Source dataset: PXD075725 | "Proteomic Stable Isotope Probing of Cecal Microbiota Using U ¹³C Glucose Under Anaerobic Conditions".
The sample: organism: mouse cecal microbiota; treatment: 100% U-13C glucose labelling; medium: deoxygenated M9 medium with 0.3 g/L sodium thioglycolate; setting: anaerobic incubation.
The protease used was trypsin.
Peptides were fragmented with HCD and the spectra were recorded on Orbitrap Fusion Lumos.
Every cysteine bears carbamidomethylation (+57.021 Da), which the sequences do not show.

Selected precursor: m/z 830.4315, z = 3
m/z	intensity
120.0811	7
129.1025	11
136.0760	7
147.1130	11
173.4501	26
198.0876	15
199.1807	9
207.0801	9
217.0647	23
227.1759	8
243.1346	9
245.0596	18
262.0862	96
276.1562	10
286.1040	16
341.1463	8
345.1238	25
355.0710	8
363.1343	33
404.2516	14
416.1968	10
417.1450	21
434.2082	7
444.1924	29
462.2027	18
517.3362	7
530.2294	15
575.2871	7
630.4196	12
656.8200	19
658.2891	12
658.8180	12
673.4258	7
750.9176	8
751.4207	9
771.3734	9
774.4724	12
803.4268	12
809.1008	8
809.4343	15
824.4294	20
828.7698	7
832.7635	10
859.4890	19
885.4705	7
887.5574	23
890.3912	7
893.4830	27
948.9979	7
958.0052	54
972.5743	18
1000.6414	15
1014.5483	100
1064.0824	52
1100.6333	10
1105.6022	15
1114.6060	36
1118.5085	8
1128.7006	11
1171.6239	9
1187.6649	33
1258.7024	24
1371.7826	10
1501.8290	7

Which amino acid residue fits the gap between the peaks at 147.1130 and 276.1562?
A residue mass of 129.0426, that of glutamate (E), matches the observed gap of 129.0432.

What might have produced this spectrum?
{"M(ox)NTVLEEGVELASQINDLLKEK": "confident"}

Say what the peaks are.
{"147.1130": "y1", "276.1562": "y2", "404.2516": "y3", "517.3362": "y4", "630.4196": "y5", "859.4890": "y7", "972.5743": "y8", "1100.6333": "y9", "1187.6649": "y10", "1258.7024": "y11", "1371.7826": "y12", "750.9176": "y13 2+", "893.4830": "y16 2+", "958.0052": "y17 2+", "1014.5483": "y18 2+", "1064.0824": "y19 2+", "1114.6060": "y20 2+", "1171.6239": "y21 2+", "262.0862": "b2", "363.1343": "b3", "462.2027": "b4", "575.2871": "b5", "890.3912": "b8", "1118.5085": "b10", "129.1025": "y1-H2O", "948.9979": "y17-H2O 2+", "1105.6022": "y20-H2O 2+", "198.0876": "b2-CH4SO", "245.0596": "b2-NH3", "345.1238": "b3-H2O", "444.1924": "b4-H2O", "434.2082": "a4", "809.1008": "p-CH4SO 3+", "824.4294": "p-H2O 3+", "199.1807": "int. LL-CO", "227.1759": "int. LL", "243.1346": "int. LE", "751.4207": "y13 2+ isotope", "809.4343": "p-CH4SO 3+ isotope"}

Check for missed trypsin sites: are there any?
1, on the C-terminal side of K20.